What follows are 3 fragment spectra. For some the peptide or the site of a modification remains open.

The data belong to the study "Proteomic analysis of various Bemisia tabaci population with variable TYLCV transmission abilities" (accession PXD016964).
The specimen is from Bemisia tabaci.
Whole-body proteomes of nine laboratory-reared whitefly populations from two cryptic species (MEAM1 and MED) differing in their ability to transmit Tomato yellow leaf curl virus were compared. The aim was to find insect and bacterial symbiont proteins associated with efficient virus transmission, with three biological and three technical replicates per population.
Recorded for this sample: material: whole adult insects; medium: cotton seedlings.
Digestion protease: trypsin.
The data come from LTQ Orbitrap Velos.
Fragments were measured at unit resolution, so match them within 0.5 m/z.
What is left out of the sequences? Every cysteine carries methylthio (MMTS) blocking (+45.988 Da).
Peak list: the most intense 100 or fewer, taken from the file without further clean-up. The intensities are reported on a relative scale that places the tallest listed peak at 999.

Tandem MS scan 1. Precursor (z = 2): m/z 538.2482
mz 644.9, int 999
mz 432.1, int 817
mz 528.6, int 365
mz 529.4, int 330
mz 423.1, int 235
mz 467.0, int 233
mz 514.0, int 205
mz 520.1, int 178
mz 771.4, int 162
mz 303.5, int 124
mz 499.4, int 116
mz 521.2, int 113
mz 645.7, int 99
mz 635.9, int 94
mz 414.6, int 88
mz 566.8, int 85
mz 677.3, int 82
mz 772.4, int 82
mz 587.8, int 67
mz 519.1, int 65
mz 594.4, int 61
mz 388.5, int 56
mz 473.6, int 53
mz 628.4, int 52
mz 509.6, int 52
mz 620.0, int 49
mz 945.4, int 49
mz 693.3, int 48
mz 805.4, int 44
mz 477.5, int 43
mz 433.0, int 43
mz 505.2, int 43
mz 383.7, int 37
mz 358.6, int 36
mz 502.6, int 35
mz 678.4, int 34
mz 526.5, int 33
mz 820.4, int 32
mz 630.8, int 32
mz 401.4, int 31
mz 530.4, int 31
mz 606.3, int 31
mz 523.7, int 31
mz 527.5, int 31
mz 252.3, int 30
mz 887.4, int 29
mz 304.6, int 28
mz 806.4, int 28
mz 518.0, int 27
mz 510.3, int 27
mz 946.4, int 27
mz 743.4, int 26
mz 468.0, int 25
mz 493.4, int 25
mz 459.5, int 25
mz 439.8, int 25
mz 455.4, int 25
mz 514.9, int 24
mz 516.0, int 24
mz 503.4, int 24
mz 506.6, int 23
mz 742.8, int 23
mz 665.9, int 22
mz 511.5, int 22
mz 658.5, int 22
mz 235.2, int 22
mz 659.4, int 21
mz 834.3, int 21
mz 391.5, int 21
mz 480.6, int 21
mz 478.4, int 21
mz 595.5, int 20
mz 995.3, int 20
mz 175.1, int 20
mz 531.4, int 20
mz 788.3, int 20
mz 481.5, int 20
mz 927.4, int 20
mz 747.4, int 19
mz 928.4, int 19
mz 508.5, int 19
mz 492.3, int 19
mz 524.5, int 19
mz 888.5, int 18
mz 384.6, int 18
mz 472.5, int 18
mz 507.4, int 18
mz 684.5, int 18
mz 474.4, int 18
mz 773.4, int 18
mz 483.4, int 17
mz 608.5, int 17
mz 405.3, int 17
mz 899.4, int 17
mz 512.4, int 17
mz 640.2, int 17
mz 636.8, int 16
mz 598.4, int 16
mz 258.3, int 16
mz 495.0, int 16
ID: unassigned

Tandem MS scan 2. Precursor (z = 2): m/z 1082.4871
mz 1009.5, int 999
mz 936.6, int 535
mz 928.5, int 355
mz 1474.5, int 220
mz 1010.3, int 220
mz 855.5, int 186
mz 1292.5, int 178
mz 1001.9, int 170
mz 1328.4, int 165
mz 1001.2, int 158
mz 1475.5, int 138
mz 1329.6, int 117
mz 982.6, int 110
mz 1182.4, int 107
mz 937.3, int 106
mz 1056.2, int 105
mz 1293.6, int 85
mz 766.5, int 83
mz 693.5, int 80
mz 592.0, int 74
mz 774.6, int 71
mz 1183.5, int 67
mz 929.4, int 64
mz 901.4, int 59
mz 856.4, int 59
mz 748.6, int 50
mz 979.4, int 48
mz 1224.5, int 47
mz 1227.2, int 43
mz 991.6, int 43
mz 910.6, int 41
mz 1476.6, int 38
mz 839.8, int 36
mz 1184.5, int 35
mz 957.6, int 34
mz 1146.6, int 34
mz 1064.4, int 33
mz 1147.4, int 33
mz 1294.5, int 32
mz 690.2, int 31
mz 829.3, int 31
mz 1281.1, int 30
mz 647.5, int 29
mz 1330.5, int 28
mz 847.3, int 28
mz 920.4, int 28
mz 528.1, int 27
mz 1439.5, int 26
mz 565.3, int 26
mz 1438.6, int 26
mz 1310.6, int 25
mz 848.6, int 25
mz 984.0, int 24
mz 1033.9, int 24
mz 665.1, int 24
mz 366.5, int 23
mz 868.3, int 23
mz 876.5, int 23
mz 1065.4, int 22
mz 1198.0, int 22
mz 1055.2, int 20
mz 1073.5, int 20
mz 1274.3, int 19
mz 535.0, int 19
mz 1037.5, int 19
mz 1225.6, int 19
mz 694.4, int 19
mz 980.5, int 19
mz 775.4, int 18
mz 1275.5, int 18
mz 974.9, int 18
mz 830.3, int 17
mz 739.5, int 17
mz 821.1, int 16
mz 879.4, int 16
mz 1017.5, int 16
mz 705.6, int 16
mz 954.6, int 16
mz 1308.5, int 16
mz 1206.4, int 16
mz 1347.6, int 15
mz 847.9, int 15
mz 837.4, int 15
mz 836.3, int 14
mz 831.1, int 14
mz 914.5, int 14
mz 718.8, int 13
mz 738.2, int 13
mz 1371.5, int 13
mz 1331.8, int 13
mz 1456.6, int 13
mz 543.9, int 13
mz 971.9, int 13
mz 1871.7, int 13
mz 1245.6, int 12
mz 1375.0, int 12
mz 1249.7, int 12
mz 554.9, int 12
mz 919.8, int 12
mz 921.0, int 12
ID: none found

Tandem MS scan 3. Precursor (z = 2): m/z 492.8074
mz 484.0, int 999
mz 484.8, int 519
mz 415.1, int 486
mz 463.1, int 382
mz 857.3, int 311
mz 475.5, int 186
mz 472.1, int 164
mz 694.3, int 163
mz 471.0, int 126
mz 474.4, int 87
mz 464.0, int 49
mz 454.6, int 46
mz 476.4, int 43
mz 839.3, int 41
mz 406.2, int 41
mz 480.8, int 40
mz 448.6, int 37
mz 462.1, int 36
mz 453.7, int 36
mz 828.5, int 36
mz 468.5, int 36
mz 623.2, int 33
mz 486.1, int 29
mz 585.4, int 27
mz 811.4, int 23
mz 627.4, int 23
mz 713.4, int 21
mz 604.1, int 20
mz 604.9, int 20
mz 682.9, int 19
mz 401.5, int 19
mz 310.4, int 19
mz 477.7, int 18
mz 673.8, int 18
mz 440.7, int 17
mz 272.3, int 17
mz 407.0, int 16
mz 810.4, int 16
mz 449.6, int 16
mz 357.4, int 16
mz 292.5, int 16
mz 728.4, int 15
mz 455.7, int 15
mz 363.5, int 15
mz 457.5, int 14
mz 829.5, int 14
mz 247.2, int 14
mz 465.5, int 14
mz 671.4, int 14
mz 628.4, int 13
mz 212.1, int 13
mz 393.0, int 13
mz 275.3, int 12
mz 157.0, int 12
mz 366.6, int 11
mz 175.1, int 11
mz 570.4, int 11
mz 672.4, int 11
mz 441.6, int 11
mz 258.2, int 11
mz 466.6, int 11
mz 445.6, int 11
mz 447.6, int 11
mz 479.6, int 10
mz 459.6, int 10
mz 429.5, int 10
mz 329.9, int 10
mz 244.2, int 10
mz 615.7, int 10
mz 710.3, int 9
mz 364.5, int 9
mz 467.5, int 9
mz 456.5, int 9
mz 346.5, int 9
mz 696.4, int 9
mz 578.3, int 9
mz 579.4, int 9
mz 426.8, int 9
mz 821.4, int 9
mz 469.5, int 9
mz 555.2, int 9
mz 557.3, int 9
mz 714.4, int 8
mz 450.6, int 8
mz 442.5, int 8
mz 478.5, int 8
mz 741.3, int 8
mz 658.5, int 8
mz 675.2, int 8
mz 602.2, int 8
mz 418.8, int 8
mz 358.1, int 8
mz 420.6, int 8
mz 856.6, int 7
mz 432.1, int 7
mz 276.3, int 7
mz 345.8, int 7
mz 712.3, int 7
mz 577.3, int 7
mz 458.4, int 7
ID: RTVLSRPR, 30%
Peak identities: y(7)^2+ at 415.1; p-H2O^2+ at 484.0; p-NH3^2+ at 484.8; b(6) at 713.4; b(6) M+1 at 714.4; y(7)-NH3 at 811.4; y(7) at 828.5; y(7) M+1 at 829.5